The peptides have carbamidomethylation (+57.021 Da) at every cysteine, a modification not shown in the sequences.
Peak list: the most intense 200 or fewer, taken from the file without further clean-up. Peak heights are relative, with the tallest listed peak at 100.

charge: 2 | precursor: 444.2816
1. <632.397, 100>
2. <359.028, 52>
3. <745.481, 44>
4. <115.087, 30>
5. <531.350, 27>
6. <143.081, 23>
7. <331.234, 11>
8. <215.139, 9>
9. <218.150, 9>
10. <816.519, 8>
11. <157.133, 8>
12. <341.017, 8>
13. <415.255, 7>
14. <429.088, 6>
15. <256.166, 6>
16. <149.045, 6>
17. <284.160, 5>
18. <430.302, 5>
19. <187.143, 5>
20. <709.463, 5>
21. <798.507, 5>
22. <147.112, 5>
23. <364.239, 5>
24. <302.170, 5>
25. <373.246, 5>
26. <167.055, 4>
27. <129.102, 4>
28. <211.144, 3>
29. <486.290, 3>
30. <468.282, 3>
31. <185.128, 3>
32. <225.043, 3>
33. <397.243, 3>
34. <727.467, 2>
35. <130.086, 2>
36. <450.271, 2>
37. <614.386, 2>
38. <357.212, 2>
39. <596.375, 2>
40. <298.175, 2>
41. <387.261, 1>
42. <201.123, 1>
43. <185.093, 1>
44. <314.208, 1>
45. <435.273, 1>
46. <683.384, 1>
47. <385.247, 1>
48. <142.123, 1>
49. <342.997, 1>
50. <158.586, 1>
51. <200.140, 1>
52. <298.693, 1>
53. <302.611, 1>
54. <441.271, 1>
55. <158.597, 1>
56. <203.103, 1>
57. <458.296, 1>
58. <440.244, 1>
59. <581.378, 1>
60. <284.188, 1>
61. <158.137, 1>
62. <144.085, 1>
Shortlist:
#1 AAITTVLAK	99%
Mods: none
Explained intensity: 76%
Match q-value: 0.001
From protein: Elongation factor Tu (tufA, P0A6N3)
Protein's organism: Escherichia coli
Neutral mass: 886.549 Da
Order not shown by the fragments: none
Explained peaks: a2 at 115.087; y1-H2O at 129.102; y1-NH3 at 130.086; b2 at 143.081; b2 M+1 at 144.085; y1 at 147.112; internal AI-CO at 157.133; internal AI-CO M+1 at 158.137; internal TT-H2O at 185.093; internal AI at 185.128; internal IT-CO at 187.143; y2-H2O at 200.140; y2-NH3 at 201.123; internal TT at 203.103; internal IT at 215.139; y2 at 218.150; b3 at 256.166; internal TTV-H2O at 284.160; internal TTV at 302.170; y3-NH3 at 314.208; y3 at 331.234; b4 at 357.212; y7-H2O 2+ at 364.239; y7 2+ at 373.246; internal TVLA at 385.247; internal ITTV at 415.255; y4 at 430.302; p-H2O 2+ at 435.273; y5 at 531.350; y6-H2O at 614.386; y6 at 632.397; y7-H2O at 727.467; y7 at 745.481; y8-H2O at 798.507; y8 at 816.519

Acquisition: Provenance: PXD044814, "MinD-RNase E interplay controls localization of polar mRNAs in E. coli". Derived from Escherichia coli. Sample details: strain: chi1488 (minicell-producing); material: minicells (cell poles); extract: anti-GFP pull-down of MS2-GFP-bound RNA, on-bead tryptic digest. Proteolysis: trypsin. Mass spectrometer: Q Exactive Plus. Fragments with a clear isotope pattern were recalculated as singly charged ions.